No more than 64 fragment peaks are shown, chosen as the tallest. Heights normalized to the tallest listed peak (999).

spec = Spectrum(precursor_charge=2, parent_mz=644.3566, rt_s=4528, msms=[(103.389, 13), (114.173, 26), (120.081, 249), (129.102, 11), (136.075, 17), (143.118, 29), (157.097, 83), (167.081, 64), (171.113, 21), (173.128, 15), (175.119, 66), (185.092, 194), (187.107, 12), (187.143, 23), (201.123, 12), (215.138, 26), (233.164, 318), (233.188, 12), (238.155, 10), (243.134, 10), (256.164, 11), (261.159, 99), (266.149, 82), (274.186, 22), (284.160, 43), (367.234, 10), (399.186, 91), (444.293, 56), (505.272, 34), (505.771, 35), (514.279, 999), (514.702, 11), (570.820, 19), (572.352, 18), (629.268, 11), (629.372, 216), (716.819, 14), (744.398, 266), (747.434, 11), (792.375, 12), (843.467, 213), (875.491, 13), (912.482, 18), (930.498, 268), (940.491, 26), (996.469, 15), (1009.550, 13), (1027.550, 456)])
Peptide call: FLPSVDGQGLVR
Estimated confidence: high
Chemical formula: C58H94N16O17
Mass error: +0.3 ppm
Intensity explained: 93%
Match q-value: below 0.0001
From protein: Inositol polyphosphate multikinase (Mp_1g22660, A0AAF6AT71)
Species: Marchantia polymorpha
Order not fixed by the main ion series: G9-L10
What each peak is: 120.08 is Imm-F, 143.12 is int. GL-CO, 157.10 is int. PS-CO, 167.08 is int. PS-H2O, 171.11 is int. GL, 175.12 is y1, 185.09 is int. PS, 187.11 is int. SV, 233.16 is a2, 261.16 is b2, 266.15 is int. PSV-H2O, 274.19 is y2, 284.16 is int. PSV, 399.19 is int. PSVD, 444.29 is y4, 505.27 is y10-H2O++, 505.77 is y10-NH3++, 514.28 is y10++, 570.82 is y11++, 572.35 is y5, 629.37 is y6, 744.40 is y7, 843.47 is y8, 912.48 is y9-H2O, 930.50 is y9, 1009.55 is y10-H2O, 1027.55 is y10

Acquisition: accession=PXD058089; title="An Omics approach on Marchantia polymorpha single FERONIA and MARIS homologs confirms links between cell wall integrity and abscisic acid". Taxonomy: Marchantia polymorpha. Sample details: run type: fraction series; material: thallus with rhizoids; pooled conditions: Tak-1, Tak-2, Mpfer-1, Mpmri-1; extract: strong cation exchange fractionation; fraction: SCX fraction 8. The peptides result from digestion with trypsin. For these measurements the instrument was Q Exactive Plus and fragmentation was done by HCD.